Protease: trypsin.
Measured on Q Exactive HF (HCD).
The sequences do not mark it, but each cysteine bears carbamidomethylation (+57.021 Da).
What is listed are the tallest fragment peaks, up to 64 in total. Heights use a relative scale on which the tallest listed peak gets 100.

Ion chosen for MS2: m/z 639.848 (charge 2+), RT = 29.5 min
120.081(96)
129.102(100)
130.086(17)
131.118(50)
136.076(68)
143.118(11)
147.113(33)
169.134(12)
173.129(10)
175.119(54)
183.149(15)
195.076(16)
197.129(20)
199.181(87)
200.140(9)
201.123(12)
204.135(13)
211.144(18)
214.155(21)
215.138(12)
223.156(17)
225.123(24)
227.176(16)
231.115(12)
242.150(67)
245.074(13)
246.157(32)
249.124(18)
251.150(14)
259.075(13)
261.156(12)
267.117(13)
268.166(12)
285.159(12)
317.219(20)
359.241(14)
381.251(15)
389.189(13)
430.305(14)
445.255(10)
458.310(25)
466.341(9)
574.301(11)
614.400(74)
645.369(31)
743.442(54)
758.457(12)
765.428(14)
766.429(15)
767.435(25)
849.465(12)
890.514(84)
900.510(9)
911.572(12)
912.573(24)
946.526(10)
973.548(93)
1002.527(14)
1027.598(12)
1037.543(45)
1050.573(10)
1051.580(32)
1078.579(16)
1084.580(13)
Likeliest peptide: IQM(+15.99)FEGVVIAR
Assignment confidence: very strong, 99%
Runners-up: none found
Mods: oxidation on M3
Formula: C57H95N15O16S
Intensity explained: 42%
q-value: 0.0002
Annotation: imm F at 120.081, y1 at 175.119, a2 at 214.155, b2-NH3 at 225.123, b2 at 242.150, y2 at 246.157, y3 at 359.241, b3 at 389.189, y4 at 458.310, y10-H2O(2+) at 574.301, y6 at 614.400, y7 at 743.442, y8 at 890.514, y9-CH4SO at 973.548, y9 at 1037.543
Probably co-isolated: EFDELSLAAQR/2 at m/z 639.82, with y4 at 445.255, y6 at 645.369, y7 at 758.457, y9 at 1002.527